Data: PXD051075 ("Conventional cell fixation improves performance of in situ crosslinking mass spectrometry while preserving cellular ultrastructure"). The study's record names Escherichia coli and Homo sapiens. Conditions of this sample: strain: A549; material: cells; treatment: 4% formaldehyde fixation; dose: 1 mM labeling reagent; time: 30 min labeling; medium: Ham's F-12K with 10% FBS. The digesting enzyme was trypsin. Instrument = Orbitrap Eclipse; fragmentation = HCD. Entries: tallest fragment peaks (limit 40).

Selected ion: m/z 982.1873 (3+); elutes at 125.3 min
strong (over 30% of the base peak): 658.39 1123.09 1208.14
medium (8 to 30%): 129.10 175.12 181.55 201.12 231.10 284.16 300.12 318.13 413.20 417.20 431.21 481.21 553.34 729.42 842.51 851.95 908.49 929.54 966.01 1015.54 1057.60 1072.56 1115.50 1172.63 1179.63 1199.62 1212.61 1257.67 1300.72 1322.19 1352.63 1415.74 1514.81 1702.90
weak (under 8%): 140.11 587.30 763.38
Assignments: 175.12 -> y1, 658.39 -> y5, 729.42 -> y6, 842.51 -> y7, 929.54 -> y8, 1057.60 -> y9, 1172.63 -> y10, 1300.72 -> y11, 1415.74 -> y12, 1514.81 -> y13, 1702.90 -> y15, 851.95 -> y15^2, 908.49 -> y16^2, 966.01 -> y17^2, 1015.54 -> y18^2, 1072.56 -> y19^2, 1123.09 -> y20^2, 1179.63 -> y21^2, 1208.14 -> y22^2, 1257.67 -> y23^2, 1322.19 -> y24^2, 201.12 -> b2, 431.21 -> b4, 587.30 -> b6, 1199.62 -> y22-17^2, 284.16 -> b3-18, 413.20 -> b4-18, 231.10 -> internal-TE, 300.12 -> internal-STE-18, 318.13 -> internal-STE, 417.20 -> internal-STEV
Assignment: ISTEVGITNVDLSTVDKDQSIAPK[Propionyl]TTR, good, 90%
Modifications: propionylation on K24
Theoretical neutral mass: 2943.5401 Da
Precursor error: +0.0 ppm
Backbone bonds with an ion: 21 of 26
Protein match: Dolichyl-diphosphooligosaccharide--protein glycosyltransferase subunit 2 (RPN2, P04844)
Protein positions: 369-395
Measured neutral mass: 2943.540 Da